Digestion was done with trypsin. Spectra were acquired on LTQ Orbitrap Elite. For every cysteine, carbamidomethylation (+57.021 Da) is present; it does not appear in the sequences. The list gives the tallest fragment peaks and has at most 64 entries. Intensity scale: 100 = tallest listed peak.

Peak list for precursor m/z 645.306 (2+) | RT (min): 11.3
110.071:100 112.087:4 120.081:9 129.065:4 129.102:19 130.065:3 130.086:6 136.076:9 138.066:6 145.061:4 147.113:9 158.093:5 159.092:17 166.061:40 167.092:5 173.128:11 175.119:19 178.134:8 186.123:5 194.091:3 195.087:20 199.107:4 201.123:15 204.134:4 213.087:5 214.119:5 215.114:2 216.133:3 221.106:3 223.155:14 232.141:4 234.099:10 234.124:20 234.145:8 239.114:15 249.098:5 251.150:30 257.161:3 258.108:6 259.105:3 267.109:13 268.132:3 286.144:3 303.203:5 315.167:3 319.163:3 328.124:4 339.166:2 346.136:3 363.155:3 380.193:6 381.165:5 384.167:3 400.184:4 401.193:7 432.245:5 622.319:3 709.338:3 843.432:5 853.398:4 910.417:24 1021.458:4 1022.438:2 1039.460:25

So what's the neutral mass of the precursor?
Applying (m/z − 1.00728) × 2 yields 1288.597 Da.

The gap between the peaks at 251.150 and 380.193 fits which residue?
Spacing 129.043 -> glutamate (E), residue mass 129.043.

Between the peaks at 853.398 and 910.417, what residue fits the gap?
The peaks are 57.019 apart, matching glycine (G) with residue mass 57.021.

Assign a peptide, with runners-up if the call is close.
IHEGGSSGFWGR (high)

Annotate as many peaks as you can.
imm. H (110.071) | imm. R-NH3 (112.087) | imm. F (120.081) | internal GS (145.061) | y(1)-NH3 (158.093) | imm. W (159.092) | y(1) (175.119) | y(2)-NH3 (215.114) | a(2) (223.155) | y(2) (232.141) | internal HE-CO (239.114) | internal HE-H2O (249.098) | b(2) (251.150) | internal HE (267.109) | b(3) (380.193) | y(3)-NH3 (401.193) | y(6) (709.338) | y(8) (853.398) | y(9) (910.417) | y(10)-H2O (1021.458) | y(10)-NH3 (1022.438) | y(10) (1039.460)